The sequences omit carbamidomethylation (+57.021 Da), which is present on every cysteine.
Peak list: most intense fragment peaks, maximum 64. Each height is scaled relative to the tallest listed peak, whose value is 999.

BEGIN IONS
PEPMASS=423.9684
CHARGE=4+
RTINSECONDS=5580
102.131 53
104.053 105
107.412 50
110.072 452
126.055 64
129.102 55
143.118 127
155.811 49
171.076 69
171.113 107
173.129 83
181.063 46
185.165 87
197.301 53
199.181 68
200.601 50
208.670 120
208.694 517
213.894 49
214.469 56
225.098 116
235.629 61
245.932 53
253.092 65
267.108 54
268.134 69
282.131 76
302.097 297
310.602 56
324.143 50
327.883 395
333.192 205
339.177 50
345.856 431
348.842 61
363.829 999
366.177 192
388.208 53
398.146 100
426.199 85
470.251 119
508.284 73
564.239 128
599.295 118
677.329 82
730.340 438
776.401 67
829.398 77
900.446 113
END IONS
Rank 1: QSLDHLVAVMEHWK
Match confidence: high, 90%
Runners-up: none
PTMs: none; Molecular formula: C76H117N21O21S; Precursor error: -0.5 ppm; Intensity explained: 35%; Bond coverage: 6 of 13; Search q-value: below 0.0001; Observed mass: 1691.844 Da
Peaks accounted for: 110.07 imm. H; 730.34 y(5); 333.19 y(2); 366.18 LDH internal; 564.24 b(5)-NH3; 470.25 y(3); 599.30 y(4); 900.45 y(7); 104.05 imm. M; 426.20 b(4)-H2O; 677.33 b(6)-NH3; 829.40 y(6); 282.13 b(5)-H2O^2; 776.40 b(7)-NH3; 235.63 y(3)^2; 129.10 y(1)-H2O; 388.21 b(7)-H2O^2

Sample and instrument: The specimen is from Arabidopsis thaliana. Sample conditions: strain: Columbia-0; genotype: wild type. Digestion was done with trypsin. Note that the data were acquired on Q Exactive HF with HCD fragmentation.